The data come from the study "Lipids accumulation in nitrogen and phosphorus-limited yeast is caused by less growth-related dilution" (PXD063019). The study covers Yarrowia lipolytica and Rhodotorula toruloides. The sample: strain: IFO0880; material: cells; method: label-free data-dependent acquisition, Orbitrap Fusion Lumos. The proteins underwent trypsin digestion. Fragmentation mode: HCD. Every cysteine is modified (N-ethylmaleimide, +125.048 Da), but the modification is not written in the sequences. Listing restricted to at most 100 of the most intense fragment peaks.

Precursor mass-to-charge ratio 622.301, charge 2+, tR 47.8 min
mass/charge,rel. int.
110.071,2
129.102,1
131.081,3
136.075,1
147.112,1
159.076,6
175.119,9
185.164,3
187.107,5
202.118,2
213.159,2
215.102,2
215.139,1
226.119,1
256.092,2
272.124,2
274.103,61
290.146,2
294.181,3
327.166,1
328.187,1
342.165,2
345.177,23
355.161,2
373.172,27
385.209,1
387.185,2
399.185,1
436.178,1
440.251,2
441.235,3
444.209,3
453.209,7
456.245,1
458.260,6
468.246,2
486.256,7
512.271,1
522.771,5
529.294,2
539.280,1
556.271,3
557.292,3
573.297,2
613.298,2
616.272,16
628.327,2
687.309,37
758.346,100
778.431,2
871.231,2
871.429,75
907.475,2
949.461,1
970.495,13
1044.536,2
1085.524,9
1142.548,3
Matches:
  TGDVIAAYYDR	99%
Modified residues: none
Theoretical neutral mass: 1242.5881 Da
Backbone bonds with an ion: 10 of 10
Neutral mass: 1242.587 Da
Matched peaks: a2 131.081, immonium Y 136.075, b2 159.076, y1 175.119, internal-VI-CO 185.164, internal-DV-CO 187.107, internal-VI 213.159, internal-DV 215.102, b3-H2O 256.092, internal-GDV 272.124, b3 274.103, y2 290.146, internal-DVI 328.187, a4 345.177, b4-H2O 355.161, b4 373.172, internal-GDVI 385.209, y3-NH3 436.178, y3 453.209, a5 458.260, b5-H2O 468.246, b5 486.256, a6 529.294, b6-H2O 539.280, b6 557.292, precursor-H2O²⁺ 613.298, y4 616.272, b7 628.327, y5 687.309, y6 758.346, y7 871.429, y8 970.495, y9 1085.524, y10 1142.548